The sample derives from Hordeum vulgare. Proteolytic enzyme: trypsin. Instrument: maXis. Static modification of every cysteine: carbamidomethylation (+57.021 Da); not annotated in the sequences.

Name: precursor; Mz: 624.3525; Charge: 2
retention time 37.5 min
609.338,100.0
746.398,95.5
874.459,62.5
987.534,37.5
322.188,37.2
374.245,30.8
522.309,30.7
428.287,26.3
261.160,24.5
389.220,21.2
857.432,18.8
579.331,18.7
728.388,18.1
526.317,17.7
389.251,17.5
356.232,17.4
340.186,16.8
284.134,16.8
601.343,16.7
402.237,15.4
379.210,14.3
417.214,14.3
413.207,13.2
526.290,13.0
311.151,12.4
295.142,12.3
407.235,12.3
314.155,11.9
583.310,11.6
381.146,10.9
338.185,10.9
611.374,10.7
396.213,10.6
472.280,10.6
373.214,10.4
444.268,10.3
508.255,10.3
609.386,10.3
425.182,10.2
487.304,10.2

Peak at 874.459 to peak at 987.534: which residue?
The spacing comes out at 113.075. That corresponds to leucine or isoleucine (L/I), residue mass 113.084.

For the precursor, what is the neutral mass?
Take the m/z, subtract 1.00728, multiply what remains by 2, and you get 1246.690 Da.

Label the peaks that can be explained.
y2 +FR 322.188 | y4 +SL 522.309 | y5 +S 609.338 | y6 +H 746.398 | y7 +Q 874.459 | y8 +I 987.534 | b2 +IF 261.160 | b3 +I 374.245 | y6-H2O 728.388 | y7-NH3 857.432 | b3-H2O 356.232 | int(IQH) 379.210 | int(FIQ) 389.220

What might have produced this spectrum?
IFIQHSSLFR, probability 99%

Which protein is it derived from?
Sulfotransferase (LOC123428269, A0A8I6WX28), residues 282 to 291 (not unique: other genes encoding it, 1).